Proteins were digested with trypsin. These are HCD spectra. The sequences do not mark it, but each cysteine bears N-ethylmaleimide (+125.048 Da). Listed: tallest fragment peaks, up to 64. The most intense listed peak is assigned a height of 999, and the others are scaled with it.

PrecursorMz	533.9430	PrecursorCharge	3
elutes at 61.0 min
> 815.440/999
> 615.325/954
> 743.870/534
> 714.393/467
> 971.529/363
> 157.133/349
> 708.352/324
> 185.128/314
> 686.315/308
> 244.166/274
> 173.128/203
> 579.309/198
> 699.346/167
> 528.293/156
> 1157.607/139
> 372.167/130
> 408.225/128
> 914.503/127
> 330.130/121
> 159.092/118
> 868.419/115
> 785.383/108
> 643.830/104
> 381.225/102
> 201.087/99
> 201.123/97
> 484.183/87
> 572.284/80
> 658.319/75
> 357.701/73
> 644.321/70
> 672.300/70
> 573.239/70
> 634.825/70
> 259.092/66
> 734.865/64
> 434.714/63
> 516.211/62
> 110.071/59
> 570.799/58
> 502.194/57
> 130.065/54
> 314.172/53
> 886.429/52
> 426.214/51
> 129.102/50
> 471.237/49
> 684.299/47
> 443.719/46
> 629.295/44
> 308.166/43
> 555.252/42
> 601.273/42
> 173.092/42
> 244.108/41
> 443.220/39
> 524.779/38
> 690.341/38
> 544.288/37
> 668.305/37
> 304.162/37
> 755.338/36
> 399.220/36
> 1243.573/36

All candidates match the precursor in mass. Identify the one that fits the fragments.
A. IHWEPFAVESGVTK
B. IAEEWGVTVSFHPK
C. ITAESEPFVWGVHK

IAEEWGVTVSFHPK (B). b and y ions matched: 1 for A, 22 for B and 1 for C.

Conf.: firm, 99%
Fragment assignments: y2 = 244.166, y3 = 381.225, y4 = 528.293, y5 = 615.325, y5^2 = 308.166, y6 = 714.393, y6^2 = 357.701, y7 = 815.440, y7^2 = 408.225, y8 = 914.503, y9 = 971.529, y10 = 1157.607, y10^2 = 579.309, y11^2 = 643.830, y12^2 = 708.352, y13^2 = 743.870, b2 = 185.128, b3 = 314.172, b5 = 629.295, b6 = 686.315, b7 = 785.383, b8 = 886.429, y1-H2O = 129.102, y7-H2O^2 = 399.220, y10-NH3^2 = 570.799, y11-H2O^2 = 634.825, y12-H2O^2 = 699.346, y13-H2O^2 = 734.865, b6-H2O = 668.305, b8-H2O = 868.419, a2 = 157.133, a6 = 658.319, int. AE-CO = 173.092, int. VT-CO = 173.128, int. AE = 201.087, int. VT = 201.123, int. WG = 244.108, int. EE = 259.092, int. AEE = 330.130, int. SFH = 372.167, int. VSFH = 471.237, int. EEWG = 502.194, int. AEEW = 516.211, imm(H) = 110.071, imm(W) = 159.092